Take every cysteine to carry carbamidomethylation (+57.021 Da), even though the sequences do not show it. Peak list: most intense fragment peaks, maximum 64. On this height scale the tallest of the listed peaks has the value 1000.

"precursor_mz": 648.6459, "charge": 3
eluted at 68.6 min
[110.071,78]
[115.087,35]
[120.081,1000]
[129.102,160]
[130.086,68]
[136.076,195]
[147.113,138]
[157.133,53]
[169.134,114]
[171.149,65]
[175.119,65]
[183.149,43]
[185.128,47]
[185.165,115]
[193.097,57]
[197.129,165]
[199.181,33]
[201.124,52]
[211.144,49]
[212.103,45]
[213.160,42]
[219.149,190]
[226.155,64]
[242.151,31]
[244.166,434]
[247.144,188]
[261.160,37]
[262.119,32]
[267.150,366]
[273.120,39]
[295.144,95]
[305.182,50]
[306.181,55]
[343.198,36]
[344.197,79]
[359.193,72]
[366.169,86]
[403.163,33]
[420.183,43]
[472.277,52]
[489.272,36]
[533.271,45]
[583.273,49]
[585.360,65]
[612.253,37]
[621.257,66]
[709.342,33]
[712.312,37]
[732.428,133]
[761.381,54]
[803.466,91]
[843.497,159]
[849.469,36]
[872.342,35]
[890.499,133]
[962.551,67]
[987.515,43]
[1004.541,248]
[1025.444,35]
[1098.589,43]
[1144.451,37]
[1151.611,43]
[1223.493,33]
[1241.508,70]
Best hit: VFIPVFPGTNCEYDSAK
Assignment confidence: 0.99
Mods: only the fixed ones; Chemical formula: C89H130N20O27S; Monoisotopic mass: 1942.9135 Da; Precursor error: +1.2 ppm; Source protein: Phosphoribosylformylglycinamidine synthase (GQ588_13925, A0A857DLQ6); Protein positions: 1001-1017; Neutral mass: 1942.916 Da; Residues the ladder does not order: V1-F2, I3-F6, G8-N10, Y13-D14, S15-A16
Labelled peaks:
[110.071,78] "none"
[115.087,35] "none"
[120.081,1000] "Imm-F"
[129.102,160] "y1-18"
[130.086,68] "y1-17"
[136.076,195] "Imm-Y"
[147.113,138] "y1"
[157.133,53] "none"
[169.134,114] "none"
[171.149,65] "none"
[175.119,65] "none"
[183.149,43] "none"
[185.128,47] "none"
[185.165,115] "none"
[193.097,57] "none"
[197.129,165] "none"
[199.181,33] "none"
[201.124,52] "y2-17"
[211.144,49] "none"
[212.103,45] "none"
[213.160,42] "none"
[219.149,190] "a2"
[226.155,64] "none"
[242.151,31] "none"
[244.166,434] "none"
[247.144,188] "b2"
[261.160,37] "none"
[262.119,32] "none"
[267.150,366] "none"
[273.120,39] "int GTN"
[295.144,95] "none"
[305.182,50] "y3"
[306.181,55] "none"
[343.198,36] "none"
[344.197,79] "int PVF"
[359.193,72] "none"
[366.169,86] "none"
[403.163,33] "none"
[420.183,43] "none"
[472.277,52] "none"
[489.272,36] "none"
[533.271,45] "none"
[583.273,49] "y5"
[585.360,65] "none"
[612.253,37] "y11-18^2"
[621.257,66] "y11^2"
[709.342,33] "none"
[712.312,37] "y6"
[732.428,133] "none"
[761.381,54] "none"
[803.466,91] "none"
[843.497,159] "none"
[849.469,36] "none"
[872.342,35] "y7"
[890.499,133] "none"
[962.551,67] "none"
[987.515,43] "none"
[1004.541,248] "none"
[1025.444,35] "none"
[1098.589,43] "none"
[1144.451,37] "y10"
[1151.611,43] "none"
[1223.493,33] "y11-18"
[1241.508,70] "y11"

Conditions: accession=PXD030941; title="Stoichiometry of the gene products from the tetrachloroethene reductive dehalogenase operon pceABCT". Biological source: Dehalobacter restrictus. Protease: trypsin. Fragmentation was carried out by HCD, with Orbitrap Exploris 480 as the instrument.